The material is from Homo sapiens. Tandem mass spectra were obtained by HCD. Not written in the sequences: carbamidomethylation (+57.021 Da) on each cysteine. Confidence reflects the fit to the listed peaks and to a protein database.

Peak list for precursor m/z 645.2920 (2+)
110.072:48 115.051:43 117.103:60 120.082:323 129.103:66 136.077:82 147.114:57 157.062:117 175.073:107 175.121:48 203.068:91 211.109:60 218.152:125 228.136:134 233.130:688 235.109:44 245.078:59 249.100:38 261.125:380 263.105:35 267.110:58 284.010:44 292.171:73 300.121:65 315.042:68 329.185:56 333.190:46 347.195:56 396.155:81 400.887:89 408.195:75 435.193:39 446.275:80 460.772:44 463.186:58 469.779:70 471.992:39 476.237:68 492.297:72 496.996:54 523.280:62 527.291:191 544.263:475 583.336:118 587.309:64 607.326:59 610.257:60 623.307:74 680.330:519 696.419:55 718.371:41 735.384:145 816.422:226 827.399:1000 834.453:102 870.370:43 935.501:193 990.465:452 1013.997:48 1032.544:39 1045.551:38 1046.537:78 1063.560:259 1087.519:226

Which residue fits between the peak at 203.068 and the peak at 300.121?
The match is proline (P): gap 97.053, residue mass 97.053.

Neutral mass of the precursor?
Mass (neutral) 1288.569 Da, computed as (m/z − 1.00728) × 2.

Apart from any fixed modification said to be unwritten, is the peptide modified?
No, there is none to report.

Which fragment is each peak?
120.08: immonium F
129.10: y1-H2O
136.08: immonium Y
147.11: y1
175.07: a2
203.07: b2
218.15: y2
233.13: int(PY-CO)
261.13: int(PY)
300.12: b3
329.19: y3-H2O
347.20: y3
408.20: int(PYF)
435.19: a4
463.19: b4
476.24: y4
544.26: y9++
610.26: b5
623.31: y5
680.33: y6
827.40: y7
990.47: y8
1087.52: y9

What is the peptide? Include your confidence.
SDPYFGFEEAK [99%]

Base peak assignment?
The m/z 827.399 peak is y7, meaning the last 7 residues (FGFEEAK), charge 1+.

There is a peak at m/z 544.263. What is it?
The ion observed at m/z 544.263 is y9++. It represents the last 9 residues (PYFGFEEAK), charge 2+.

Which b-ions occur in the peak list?
b2, b3, b4 and b5.